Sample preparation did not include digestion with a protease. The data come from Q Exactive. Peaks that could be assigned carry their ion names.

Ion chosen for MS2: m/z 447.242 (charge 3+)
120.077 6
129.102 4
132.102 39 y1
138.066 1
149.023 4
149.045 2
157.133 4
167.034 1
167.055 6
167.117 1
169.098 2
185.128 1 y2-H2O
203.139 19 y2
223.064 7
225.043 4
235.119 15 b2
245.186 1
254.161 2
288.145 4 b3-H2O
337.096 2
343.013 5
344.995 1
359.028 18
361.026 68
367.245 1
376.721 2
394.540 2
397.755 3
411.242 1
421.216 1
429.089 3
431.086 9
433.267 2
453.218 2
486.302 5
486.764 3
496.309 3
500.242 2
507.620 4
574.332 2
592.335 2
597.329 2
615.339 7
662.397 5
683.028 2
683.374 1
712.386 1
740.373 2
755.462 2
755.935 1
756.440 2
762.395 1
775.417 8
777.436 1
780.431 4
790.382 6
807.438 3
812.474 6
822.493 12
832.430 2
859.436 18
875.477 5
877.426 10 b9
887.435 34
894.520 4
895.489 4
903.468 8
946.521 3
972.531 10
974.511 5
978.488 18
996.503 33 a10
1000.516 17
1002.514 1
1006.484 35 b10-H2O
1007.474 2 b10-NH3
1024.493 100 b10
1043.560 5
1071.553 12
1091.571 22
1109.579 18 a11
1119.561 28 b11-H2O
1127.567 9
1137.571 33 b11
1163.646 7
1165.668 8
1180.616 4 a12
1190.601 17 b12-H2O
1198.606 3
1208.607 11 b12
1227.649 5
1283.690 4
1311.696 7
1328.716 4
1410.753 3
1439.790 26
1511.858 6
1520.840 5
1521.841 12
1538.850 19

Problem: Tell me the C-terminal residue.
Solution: L/I, that is, leucine or isoleucine.

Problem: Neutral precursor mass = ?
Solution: Take the m/z, subtract 1.00728, multiply what remains by 3, and you get 1338.704 Da.

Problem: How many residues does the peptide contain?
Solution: It contains 13 residues.

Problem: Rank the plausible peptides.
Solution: HPASPRGSSFIAL - 0.99

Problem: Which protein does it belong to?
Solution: HAUS augmin-like complex subunit 5 (HAUS5, O94927), residues 484 to 496.

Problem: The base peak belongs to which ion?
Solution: Ion: b10. m/z: 1024.493. Corresponds to the first 10 residues (HPASPRGSSF), charge 1+.

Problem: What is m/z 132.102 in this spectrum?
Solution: m/z: 132.102 | Ion: y1 | Description: the last residue (L), charge 1+